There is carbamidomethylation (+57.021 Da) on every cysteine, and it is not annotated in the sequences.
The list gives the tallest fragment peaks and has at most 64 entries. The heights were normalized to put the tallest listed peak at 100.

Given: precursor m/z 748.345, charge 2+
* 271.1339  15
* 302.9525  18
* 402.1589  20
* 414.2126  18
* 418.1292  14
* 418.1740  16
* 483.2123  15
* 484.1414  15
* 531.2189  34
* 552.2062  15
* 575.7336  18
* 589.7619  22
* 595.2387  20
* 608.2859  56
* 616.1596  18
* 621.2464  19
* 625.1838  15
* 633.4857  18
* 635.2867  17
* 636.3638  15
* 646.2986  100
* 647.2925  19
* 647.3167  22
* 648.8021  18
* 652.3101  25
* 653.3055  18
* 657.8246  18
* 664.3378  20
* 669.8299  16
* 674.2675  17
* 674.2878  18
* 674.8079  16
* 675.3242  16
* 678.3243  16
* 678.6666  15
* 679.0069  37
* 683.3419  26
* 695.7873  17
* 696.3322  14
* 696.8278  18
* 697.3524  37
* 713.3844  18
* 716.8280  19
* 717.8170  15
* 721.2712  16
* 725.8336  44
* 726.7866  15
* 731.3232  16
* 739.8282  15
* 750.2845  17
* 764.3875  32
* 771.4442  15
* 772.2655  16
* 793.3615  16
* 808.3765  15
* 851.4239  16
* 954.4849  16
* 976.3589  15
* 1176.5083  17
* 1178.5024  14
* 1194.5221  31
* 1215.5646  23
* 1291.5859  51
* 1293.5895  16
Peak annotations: none made
Candidate: no reliable match
Measured neutral mass: 1494.675 Da

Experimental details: Sample source (organism): Mus musculus. The study asks which proteins interact with or lie close to the radial spoke 3 protein CFAP91 in mouse testis and sperm. Testis lysates from wild-type mice and from Cfap91 knockout mice rescued with a CFAP91-BioID2-3xFLAG transgene were immunoprecipitated with anti-FLAG. Sperm from the same genotypes were biotin-labelled and streptavidin pull-downs were analysed by LC-MS/MS. Sample conditions: method: nanoLC-MS/MS, timsTOF Pro. Proteins were proteolysed with trypsin.